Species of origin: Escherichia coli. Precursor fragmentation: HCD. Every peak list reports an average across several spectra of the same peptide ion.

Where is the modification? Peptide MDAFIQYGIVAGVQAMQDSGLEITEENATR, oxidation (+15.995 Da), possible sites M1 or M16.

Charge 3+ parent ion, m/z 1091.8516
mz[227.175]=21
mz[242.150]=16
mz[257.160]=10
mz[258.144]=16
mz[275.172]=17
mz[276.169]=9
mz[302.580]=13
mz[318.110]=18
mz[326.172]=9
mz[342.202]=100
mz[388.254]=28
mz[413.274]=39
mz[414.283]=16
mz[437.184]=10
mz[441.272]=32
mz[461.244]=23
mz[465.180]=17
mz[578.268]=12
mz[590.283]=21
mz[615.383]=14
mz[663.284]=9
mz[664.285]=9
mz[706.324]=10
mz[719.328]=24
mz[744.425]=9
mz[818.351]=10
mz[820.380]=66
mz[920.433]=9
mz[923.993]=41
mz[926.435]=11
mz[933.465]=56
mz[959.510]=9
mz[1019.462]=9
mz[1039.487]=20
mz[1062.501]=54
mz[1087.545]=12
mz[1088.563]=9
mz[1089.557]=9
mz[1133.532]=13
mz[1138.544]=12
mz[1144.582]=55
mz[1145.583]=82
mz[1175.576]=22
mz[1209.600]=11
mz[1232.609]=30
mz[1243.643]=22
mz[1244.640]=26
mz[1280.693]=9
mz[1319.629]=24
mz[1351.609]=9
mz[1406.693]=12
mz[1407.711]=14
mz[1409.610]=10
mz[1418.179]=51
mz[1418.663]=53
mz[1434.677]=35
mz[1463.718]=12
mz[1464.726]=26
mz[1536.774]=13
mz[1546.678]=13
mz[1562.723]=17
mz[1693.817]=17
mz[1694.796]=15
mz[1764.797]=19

There is a fit between b3 at 318.110, b4 at 465.180 and b9 at 1039.487 and M16, and none between b3 at 318.110, b4 at 465.180 and b9 at 1039.487 and M1. The modification is located at M16, i.e. MDAFIQYGIVAGVQAM[+15.9949]QDSGLEITEENATR.

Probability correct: 99%
Assignments:
- 258.14: int. SGL
- 276.17: y2
- 318.11: b3
- 437.18: a4
- 461.24: y4
- 465.18: b4
- 578.27: b5
- 590.28: y5
- 706.32: b6
- 719.33: y6
- 820.38: y7
- 933.47: y8
- 1039.49: b9
- 1062.50: y9
- 1138.54: b10
- 1175.58: y10
- 1209.60: b11
- 1232.61: y11
- 1319.63: y12
- 1434.68: y13
- 1562.72: y14
- 1693.82: b16-H2O
- 1694.80: b16-NH3